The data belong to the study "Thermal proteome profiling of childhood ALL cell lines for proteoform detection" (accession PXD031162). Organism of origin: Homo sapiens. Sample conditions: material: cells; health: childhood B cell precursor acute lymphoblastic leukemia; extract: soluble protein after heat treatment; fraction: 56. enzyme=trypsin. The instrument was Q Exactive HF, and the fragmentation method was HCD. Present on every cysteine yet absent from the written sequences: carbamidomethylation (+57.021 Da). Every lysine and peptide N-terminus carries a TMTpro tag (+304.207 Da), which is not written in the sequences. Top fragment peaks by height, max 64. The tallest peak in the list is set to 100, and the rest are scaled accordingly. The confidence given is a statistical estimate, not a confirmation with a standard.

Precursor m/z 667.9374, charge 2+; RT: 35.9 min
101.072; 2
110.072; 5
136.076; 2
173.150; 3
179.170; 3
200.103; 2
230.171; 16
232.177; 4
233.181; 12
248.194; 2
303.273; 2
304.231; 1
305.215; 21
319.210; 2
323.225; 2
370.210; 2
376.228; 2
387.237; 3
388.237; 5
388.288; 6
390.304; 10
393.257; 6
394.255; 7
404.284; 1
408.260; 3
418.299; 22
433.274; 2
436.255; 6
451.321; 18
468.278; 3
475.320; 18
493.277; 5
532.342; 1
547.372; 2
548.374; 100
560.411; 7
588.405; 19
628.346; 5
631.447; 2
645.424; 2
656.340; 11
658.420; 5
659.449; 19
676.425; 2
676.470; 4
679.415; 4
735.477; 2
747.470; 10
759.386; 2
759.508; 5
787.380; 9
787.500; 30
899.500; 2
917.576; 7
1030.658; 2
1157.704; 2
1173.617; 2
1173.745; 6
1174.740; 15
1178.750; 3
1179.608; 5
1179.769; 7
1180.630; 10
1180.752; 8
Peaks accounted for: 451.321 -> y1 +K | 548.374 -> y2 +P | 747.470 -> y4 +AQ | 917.576 -> y6 +GI | 418.299 -> b1 +L | 475.320 -> b2 +G | 588.405 -> b3 +I | 787.500 -> b5 +AQ | 658.420 -> y3-H2O | 390.304 -> a1 | 560.411 -> a3 | 759.508 -> a5 | 200.103 -> int AQ | 370.210 -> int GIAQ | 101.072 -> Imm-Q | 305.215 -> whole tag
Proposed peptides:
1. LGIAQPK: 99%
Mods: only the fixed ones; Monoisotopic mass: 1333.8579 Da; Precursor mass error: +1.8 ppm; Intensity explained: 54%; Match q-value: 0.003; Organism: Homo sapiens; Termini: one end was not made by the enzyme; Order taken from the database: A4-Q5